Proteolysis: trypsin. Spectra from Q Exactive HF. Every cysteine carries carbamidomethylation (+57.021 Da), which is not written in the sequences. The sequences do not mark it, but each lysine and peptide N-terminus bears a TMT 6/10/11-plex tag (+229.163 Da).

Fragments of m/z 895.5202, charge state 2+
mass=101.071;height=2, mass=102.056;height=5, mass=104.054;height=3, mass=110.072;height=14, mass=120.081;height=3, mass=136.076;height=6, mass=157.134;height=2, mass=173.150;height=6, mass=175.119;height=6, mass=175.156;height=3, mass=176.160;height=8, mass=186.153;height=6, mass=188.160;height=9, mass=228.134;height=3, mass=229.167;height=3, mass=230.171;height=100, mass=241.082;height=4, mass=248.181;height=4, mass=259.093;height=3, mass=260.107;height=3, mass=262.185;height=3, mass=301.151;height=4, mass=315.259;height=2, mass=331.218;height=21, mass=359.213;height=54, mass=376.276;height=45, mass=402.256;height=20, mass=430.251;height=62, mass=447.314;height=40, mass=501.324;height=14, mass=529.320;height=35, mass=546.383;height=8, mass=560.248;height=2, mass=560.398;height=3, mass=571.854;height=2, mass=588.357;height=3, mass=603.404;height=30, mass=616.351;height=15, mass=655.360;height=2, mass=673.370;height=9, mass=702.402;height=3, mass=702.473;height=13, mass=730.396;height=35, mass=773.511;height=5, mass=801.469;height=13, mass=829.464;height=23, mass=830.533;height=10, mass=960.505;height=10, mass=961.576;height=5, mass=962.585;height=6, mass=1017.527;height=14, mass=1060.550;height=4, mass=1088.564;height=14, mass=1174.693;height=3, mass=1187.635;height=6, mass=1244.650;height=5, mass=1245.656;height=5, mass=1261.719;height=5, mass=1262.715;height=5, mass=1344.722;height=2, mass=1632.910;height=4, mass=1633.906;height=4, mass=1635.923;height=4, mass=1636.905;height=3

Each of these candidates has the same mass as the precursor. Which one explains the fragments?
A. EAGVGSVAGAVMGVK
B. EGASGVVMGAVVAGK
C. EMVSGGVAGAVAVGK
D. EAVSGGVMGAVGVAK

The answer is D. Matched b and y ions stand at 6 for A, 13 for B, 10 for C and 22 for D.

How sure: near certain
Interpreted peaks: 230.171 [cleaved tag] | 430.251 [b2] | 359.213 [b1] | 376.276 [y1] | 447.314 [y2] | 730.396 [b6] | 529.320 [b3] | 603.404 [y4] | 829.464 [b7] | 331.218 [a1] | 402.256 [a2] | 616.351 [b4] | 1017.527 [b9] | 501.324 [a3] | 1088.564 [b10] | 801.469 [a7] | 702.473 [y5] | 960.505 [b8] | 830.533 [y7] | 673.370 [b5] | 546.383 [y3] | 1187.635 [b11] | 962.585 [y8 iso1] | 1262.715 [y12 iso1] | 1245.656 [b12 iso1] | 1244.650 [b12] | 961.576 [y8] | 1261.719 [y12] | 773.511 [y6] | 102.056 [immonium E] | 301.151 [internal VSGG] | 260.107 [internal MGA] | 1174.693 [y11] | 588.357 [a4] | 104.054 [immonium M] | 702.402 [a6] | 228.134 [internal GAV] | 655.360 [b5-H2O]